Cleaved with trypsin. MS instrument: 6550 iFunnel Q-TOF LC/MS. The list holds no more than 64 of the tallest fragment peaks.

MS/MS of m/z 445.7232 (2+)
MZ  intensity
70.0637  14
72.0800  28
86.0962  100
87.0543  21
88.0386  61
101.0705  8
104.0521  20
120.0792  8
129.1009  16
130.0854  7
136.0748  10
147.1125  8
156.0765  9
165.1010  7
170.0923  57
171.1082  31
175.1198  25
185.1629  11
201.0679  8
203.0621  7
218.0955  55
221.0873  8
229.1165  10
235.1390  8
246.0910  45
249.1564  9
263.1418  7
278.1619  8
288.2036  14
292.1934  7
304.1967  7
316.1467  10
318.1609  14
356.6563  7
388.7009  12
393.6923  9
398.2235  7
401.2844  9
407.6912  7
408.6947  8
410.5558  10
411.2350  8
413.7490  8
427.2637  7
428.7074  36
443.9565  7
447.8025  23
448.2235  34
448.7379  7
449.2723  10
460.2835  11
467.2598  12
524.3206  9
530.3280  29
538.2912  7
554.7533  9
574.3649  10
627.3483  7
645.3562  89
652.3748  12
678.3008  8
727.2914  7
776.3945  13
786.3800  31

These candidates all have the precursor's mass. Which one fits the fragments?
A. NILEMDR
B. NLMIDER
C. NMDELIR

Answer: C
Compare the matched b and y ions: 3 for A, 3 for B and 8 for C.

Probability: 0.99
Fragment annotation:
| m/z | ion |
|---|---|
| 86.0962 | imm(L/I) |
| 87.0543 | a1 |
| 88.0386 | imm(D) |
| 104.0521 | imm(M) |
| 175.1198 | y1 |
| 218.0955 | a2 |
| 246.0910 | b2 |
| 288.2036 | y2 |
| 388.7009 | y6(2+) |
| 401.2844 | y3 |
| 530.3280 | y4 |
| 627.3483 | y5-H2O |
| 645.3562 | y5 |
| 776.3945 | y6 |